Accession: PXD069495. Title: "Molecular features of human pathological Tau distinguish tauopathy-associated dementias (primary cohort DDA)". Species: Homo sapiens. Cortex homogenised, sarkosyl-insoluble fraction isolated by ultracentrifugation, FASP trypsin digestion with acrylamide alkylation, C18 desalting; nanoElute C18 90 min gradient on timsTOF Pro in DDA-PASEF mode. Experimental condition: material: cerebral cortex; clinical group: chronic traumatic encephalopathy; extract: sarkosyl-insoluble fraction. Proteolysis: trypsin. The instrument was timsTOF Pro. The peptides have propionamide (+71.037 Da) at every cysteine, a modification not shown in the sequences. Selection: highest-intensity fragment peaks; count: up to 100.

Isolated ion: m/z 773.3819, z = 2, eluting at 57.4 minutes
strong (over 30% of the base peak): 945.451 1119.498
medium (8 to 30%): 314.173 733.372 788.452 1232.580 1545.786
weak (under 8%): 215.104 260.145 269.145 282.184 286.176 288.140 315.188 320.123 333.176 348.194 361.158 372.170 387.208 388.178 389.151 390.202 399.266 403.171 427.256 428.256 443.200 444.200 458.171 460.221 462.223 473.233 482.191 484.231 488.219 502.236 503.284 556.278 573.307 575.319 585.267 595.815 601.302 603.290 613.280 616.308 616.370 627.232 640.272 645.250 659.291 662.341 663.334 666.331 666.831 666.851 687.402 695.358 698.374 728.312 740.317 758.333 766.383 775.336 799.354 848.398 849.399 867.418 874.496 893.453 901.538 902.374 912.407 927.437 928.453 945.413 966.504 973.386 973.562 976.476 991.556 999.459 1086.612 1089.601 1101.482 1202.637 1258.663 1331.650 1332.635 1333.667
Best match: DVVICPDASLEDAK
Est. probability: 99%
Elemental formula: C65H108N16O25S
Precursor mass error: +6.5 ppm
Explained intensity: 67%
Bonds covered: 9 of 13
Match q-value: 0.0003
Source protein: Parkinson disease protein 7 (PARK7, Q99497)
Location: 49-62
Residues the ladder does not order: D1-V2, S9-L10, D12-K14
Labelled peaks:
215.104  b2+
260.145  int(IC-CO)
286.176  a3+
288.140  int(IC)
314.173  b3+
333.176  y3+
387.208  int(VIC)
427.256  b4+
458.171  int(CPDA)
462.223  y4+
473.233  y9++
573.307  a5+
601.302  b5+
613.280  int(PDASLE)
662.341  y6+
666.331  y12++
733.372  y7+
848.398  y8+
927.437  y9-H2O+
945.451  y9+
1101.482  y10-H2O+
1119.498  y10+
1232.580  y11+
1331.650  y12+